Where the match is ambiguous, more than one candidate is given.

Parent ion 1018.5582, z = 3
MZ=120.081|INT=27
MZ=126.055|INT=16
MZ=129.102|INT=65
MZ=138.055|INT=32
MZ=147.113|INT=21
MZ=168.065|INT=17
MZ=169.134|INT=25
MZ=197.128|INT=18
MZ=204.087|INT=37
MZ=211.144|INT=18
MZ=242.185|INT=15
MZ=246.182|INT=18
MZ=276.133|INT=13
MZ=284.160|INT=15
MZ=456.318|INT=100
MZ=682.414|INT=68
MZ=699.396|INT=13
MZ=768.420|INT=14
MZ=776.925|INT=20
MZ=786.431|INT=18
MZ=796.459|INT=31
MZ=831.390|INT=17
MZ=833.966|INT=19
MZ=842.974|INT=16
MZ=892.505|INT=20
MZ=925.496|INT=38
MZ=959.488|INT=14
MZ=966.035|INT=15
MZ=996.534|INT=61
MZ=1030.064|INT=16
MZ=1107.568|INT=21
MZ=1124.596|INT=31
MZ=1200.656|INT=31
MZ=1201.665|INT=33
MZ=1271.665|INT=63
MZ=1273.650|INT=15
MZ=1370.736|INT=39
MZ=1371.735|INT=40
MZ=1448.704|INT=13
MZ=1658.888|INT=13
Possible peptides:
  IKKPLDFETQPVSSIVFQAENPEPLVK	0.90
Chemical formula: C141H225N33O42
Calculated monoisotopic mass: 3052.6485 Da
Intensity explained: 74%
Backbone bonds with an ion: 12 of 26
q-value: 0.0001
Protein's organism: Mus musculus
Measured neutral mass: 3052.653 Da
Residues the ladder does not order: I1-K2, K3-Q10, P11-I15, P22-E23, P24-L25
Fragment assignments:
MZ=120.081|INT=27 <imm(F)>
MZ=126.055|INT=16 <unknown>
MZ=129.102|INT=65 <y1-H2O>
MZ=138.055|INT=32 <unknown>
MZ=147.113|INT=21 <y1>
MZ=168.065|INT=17 <unknown>
MZ=169.134|INT=25 <internal PV-CO>
MZ=197.128|INT=18 <internal PV>
MZ=204.087|INT=37 <unknown>
MZ=211.144|INT=18 <internal PL>
MZ=242.185|INT=15 <b2>
MZ=246.182|INT=18 <y2>
MZ=276.133|INT=13 <internal FQ>
MZ=284.160|INT=15 <internal PVS>
MZ=456.318|INT=100 <y4>
MZ=682.414|INT=68 <y6>
MZ=699.396|INT=13 <unknown>
MZ=768.420|INT=14 <unknown>
MZ=776.925|INT=20 <b14-H2O^2+>
MZ=786.431|INT=18 <unknown>
MZ=796.459|INT=31 <y7>
MZ=831.390|INT=17 <unknown>
MZ=833.966|INT=19 <b15-NH3^2+>
MZ=842.974|INT=16 <unknown>
MZ=892.505|INT=20 <unknown>
MZ=925.496|INT=38 <y8>
MZ=959.488|INT=14 <unknown>
MZ=966.035|INT=15 <unknown>
MZ=996.534|INT=61 <y9>
MZ=1030.064|INT=16 <unknown>
MZ=1107.568|INT=21 <y10-NH3>
MZ=1124.596|INT=31 <y10>
MZ=1200.656|INT=31 <b10>
MZ=1201.665|INT=33 <b10 isotope>
MZ=1271.665|INT=63 <y11>
MZ=1273.650|INT=15 <unknown>
MZ=1370.736|INT=39 <y12>
MZ=1371.735|INT=40 <y12 isotope>
MZ=1448.704|INT=13 <unknown>
MZ=1658.888|INT=13 <unknown>

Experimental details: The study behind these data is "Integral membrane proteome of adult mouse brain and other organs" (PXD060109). Taxonomy: Mus musculus. The sample: genotype: wild type; material: intestine; extract: integral membrane fraction (carbonate-extracted); time: adult. The digesting enzyme was trypsin.